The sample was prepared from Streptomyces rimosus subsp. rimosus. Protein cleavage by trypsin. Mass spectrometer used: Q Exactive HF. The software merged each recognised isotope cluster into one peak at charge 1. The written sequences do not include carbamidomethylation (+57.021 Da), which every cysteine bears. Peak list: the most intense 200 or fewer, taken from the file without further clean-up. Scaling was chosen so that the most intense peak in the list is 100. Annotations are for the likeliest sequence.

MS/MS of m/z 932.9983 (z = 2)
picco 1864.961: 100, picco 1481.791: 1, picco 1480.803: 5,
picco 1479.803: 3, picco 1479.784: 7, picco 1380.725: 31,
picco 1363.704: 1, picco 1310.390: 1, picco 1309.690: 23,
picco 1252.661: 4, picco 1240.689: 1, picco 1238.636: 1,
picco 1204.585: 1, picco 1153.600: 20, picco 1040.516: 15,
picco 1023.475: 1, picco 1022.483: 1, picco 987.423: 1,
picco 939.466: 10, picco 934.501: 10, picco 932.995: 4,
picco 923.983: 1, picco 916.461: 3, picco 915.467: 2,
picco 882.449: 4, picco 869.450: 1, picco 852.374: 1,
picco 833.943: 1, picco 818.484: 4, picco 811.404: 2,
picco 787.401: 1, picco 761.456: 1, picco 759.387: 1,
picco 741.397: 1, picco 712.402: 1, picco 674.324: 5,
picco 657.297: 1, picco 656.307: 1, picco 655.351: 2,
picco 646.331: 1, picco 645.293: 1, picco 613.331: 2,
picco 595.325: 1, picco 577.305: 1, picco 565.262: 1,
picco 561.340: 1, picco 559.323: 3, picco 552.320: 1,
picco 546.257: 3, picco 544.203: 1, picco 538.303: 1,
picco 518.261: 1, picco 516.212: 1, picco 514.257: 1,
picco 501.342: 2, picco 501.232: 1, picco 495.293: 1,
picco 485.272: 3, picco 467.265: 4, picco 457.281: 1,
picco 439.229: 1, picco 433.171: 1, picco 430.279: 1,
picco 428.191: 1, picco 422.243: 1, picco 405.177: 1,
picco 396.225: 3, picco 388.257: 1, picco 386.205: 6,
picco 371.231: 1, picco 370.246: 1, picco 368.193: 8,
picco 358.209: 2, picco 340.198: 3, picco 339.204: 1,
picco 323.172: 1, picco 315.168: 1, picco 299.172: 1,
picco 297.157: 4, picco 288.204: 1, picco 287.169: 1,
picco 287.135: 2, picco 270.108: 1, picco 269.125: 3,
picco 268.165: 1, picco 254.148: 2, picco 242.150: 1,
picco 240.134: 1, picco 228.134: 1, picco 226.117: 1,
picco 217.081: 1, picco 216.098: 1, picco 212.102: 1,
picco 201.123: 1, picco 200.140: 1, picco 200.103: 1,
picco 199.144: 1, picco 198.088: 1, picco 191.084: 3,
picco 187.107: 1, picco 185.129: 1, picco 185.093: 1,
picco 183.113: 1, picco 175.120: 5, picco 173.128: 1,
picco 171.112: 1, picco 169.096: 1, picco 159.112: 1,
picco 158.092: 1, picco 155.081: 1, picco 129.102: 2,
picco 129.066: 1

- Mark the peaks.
  1380.725 y14, 1309.690 y13, 1153.600 y11, 1040.516 y10, 939.466 y9, 368.193 b5-18, 1479.784 y15, 386.205 b5, 175.120 y1, 467.265 b6-18, 1252.661 y12, 932.995 precursor^2+, 882.449 y8, 269.125 b4-18, 559.323 y5, 485.272 b6, 358.209 a5, 811.404 y7, 287.135 b4, 613.331 b8, 655.351 y13^2+, 577.305 y11^2+, 200.103 b3, 595.325 b8-18, 228.134 int. VAG, 288.204 y2, 315.168 int. GASV, 171.112 int. VA, 430.279 y4, 712.402 b9, 185.129 int. AL, 457.281 a6, 538.303 b7-18, 187.107 int. SV, 371.231 int. GVLT, 1363.704 y14-17, 923.983 precursor-18^2+, 169.096 int. SV-18, 158.092 y1-17, 199.144 int. VV, 198.088 int. GAS-18, 129.066 b2, 216.098 int. GAS, 159.112 int. SV-28

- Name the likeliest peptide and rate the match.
    AGASVVAGVLTGAHDEAALR (0.99)

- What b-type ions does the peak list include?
  b2, b3, b4, b5, b6, b8 and b9.

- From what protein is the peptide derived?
  Phosphonoacetaldehyde hydrolase (phnX, A0ABY3Z6H1), residues 194 to 213.

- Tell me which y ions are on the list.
  y1, y2, y4, y5, y7, y8, y9, y10, y11, y12, y13, y14 and y15.